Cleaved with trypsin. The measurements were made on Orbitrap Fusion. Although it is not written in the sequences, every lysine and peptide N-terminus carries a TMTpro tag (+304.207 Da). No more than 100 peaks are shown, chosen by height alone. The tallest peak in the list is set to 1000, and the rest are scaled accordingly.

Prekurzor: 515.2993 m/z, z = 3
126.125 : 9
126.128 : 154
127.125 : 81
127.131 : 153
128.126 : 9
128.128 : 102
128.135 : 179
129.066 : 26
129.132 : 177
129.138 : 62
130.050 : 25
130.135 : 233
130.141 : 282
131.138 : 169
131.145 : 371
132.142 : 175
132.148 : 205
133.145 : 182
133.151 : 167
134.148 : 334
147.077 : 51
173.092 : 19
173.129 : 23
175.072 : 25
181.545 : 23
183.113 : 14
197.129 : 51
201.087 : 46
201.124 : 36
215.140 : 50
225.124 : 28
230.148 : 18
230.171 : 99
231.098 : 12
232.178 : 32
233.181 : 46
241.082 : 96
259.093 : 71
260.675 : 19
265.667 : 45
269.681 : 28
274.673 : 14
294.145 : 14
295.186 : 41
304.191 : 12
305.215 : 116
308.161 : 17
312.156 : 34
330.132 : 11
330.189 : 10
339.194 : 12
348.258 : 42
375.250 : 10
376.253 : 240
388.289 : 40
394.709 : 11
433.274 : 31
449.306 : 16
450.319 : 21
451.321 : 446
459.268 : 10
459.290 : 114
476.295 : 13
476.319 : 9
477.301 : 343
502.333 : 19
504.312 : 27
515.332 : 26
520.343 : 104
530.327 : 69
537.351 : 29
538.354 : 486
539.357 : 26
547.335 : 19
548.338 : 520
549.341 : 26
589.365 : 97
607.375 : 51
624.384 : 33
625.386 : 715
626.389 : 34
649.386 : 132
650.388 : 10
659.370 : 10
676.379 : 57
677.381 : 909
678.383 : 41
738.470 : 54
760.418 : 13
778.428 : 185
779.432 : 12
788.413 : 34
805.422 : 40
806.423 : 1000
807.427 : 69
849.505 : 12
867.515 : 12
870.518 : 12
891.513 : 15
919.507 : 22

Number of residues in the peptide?
9 residues.

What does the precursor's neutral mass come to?
The m/z less the proton mass (1.00728), all multiplied by 3, is 1542.876 Da.

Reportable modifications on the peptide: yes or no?
Negative.

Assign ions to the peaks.
806.423: b5, 677.381: b4, 625.386: y3, 548.338: b3, 538.354: y2, 451.321: y1, 131.145: tag reporter, 477.301: b2, 134.148: tag reporter, 130.141: tag reporter, 376.253: b1, 130.135: tag reporter, 132.148: tag reporter, 778.428: a5, 133.145: tag reporter, 128.135: tag reporter, 129.132: tag reporter, 132.142: tag reporter, 131.138: tag reporter, 133.151: tag reporter, 126.128: tag reporter, 127.131: tag reporter, 649.386: a4, 305.215: cleaved tag, 459.290: b2-H2O, 520.343: a3, 128.128: tag reporter, 241.082: int. EE-H2O, 127.125: tag reporter, 259.093: int. EE, 530.327: b3-H2O, 807.427: b5+i, 129.138: tag reporter, 738.470: y4, 147.077: int. SS-CO, 607.375: y3-H2O, 201.087: int. AE, 348.258: a1, 678.383: b4+i, 201.124: int. IS, 626.389: y3+i, 788.413: b5-H2O, 269.681: y2^2, 549.341: b3+i, 539.357: y2+i, 175.072: int. SS, 173.129: int. IS-CO, 919.507: b6, 173.092: int. TA, 260.675: y2-H2O^2, 449.306: a2, 891.513: a6, 183.113: int. IS-H2O, 304.191: y3-H2O^2, 779.432: a5+i, 231.098: int. EE-CO, 849.505: y5-H2O, 867.515: y5, 330.132: int. AEE, 650.388: a4+i, 659.370: b4-H2O, 128.126: tag reporter, 126.125: tag reporter

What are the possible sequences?
ATAEEISSK
Certainty: 0.99

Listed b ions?
b1, b2, b3, b4, b5 and b6.

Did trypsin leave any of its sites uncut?
No missed cleavages.

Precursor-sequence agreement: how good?
Since the calculated m/z is 515.2990, the error works out to +0.7 ppm.

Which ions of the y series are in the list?
y1, y2, y3, y4 and y5.